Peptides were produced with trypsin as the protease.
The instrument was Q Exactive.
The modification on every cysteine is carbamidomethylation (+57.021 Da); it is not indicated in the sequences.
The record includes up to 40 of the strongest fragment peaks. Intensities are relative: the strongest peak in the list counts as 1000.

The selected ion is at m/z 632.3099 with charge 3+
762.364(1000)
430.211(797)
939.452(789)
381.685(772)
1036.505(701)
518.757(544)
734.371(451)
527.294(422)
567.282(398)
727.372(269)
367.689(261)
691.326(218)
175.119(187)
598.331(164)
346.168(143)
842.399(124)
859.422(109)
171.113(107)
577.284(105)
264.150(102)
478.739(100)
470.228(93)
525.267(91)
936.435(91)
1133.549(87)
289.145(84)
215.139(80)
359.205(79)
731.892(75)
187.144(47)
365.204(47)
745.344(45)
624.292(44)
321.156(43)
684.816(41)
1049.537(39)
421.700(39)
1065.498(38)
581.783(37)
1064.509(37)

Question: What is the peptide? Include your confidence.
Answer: HARPDNAPPPDEAPAPSR
Est. probability: 0.99

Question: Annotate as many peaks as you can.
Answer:
mz,ion
762.364,b(7)
430.211,b(8) 2+
939.452,y(9)
381.685,b(7) 2+
1036.505,y(10)
518.757,y(10) 2+
734.371,a(7)
527.294,y(5)
567.282,y(11) 2+
727.372,y(7)
691.326,b(6)
175.119,y(1)
598.331,y(6)
346.168,b(6) 2+
842.399,y(8)
859.422,b(8)
577.284,b(5)
264.150,y(5) 2+
478.739,b(9) 2+
470.228,y(9) 2+
1133.549,y(11)
289.145,b(5) 2+
359.205,y(3)
365.204,b(3)
745.344,b(7)-NH3
684.816,b(13) 2+
421.700,y(8) 2+

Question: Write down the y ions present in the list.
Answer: y1, y3, y5, y6, y7, y8, y9, y10 and y11.